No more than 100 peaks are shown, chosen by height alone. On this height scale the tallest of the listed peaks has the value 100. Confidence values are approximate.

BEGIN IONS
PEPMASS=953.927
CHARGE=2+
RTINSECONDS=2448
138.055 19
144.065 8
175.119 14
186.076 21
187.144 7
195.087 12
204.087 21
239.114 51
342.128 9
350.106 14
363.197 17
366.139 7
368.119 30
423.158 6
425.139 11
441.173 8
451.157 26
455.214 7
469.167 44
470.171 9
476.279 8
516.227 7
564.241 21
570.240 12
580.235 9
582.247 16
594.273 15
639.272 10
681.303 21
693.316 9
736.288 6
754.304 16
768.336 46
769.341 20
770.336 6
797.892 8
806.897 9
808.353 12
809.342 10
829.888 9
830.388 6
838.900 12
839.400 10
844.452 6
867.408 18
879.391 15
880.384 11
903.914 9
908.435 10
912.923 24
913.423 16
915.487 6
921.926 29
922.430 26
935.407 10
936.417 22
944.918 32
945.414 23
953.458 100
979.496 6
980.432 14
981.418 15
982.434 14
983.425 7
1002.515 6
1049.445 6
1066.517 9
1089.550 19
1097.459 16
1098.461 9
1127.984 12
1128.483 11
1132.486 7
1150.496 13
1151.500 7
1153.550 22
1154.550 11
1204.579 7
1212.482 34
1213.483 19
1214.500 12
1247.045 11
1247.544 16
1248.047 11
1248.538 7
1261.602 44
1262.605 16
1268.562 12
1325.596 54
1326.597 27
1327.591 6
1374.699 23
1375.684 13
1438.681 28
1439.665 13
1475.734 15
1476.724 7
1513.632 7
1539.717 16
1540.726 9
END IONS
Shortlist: {"DN(+0.98)HTLGDSSAGEM(+15.99)VLSTR": 0.98}
Theoretical neutral mass: 1905.8374 Da
Explained intensity: 45%
Bonds covered: 12 of 17
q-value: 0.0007
Stretches of unproven order: D1-N2, G11-V14, S16-T17
Fragment annotation: 175.119 y(1)+ | 350.106 b(3)-H2O+ | 363.197 y(3)+ | 368.119 b(3)+ | 441.173 a(4)+ | 451.157 b(4)-H2O+ | 469.167 b(4)+ | 470.171 b(4)+ isotope | 476.279 y(4)+ | 564.241 b(5)-H2O+ | 582.247 b(5)+ | 639.272 b(6)+ | 736.288 b(7)-H2O+ | 754.304 b(7)+ | 806.897 y(16)-CH4SO++ | 829.888 y(16)-H2O++ | 830.388 y(16)-H2O++ isotope | 838.900 y(16)++ | 839.400 y(16)++ isotope | 844.452 y(8)-CH4SO+ | 908.435 y(8)+ | 915.487 y(9)-CH4SO+ | 921.926 precursor-CH4SO++ | 922.430 precursor-CH4SO++ isotope | 944.918 precursor-H2O++ | 945.414 precursor-H2O++ isotope | 979.496 y(9)+ | 1002.515 y(10)-CH4SO+ | 1066.517 y(10)+ | 1089.550 y(11)-CH4SO+ | 1153.550 y(11)+ | 1154.550 y(11)+ isotope | 1204.579 y(12)-CH4SO+ | 1261.602 y(13)-CH4SO+ | 1262.605 y(13)-CH4SO+ isotope | 1268.562 y(12)+ | 1325.596 y(13)+ | 1326.597 y(13)+ isotope | 1327.591 y(13)+ 2nd isotope | 1438.681 y(14)+ | 1475.734 y(15)-CH4SO+ | 1539.717 y(15)+ | 1540.726 y(15)+ isotope

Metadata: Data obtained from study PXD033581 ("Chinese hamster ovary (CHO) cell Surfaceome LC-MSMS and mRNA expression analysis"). Biological source: Cricetulus griseus. Conditions of this sample: strain: CHO cells; material: cells; extract: cell surface capture N-glycopeptides (biotin hydrazide, streptavidin, PNGaseF release). enzyme=trypsin. Acquired on Q Exactive HF-X.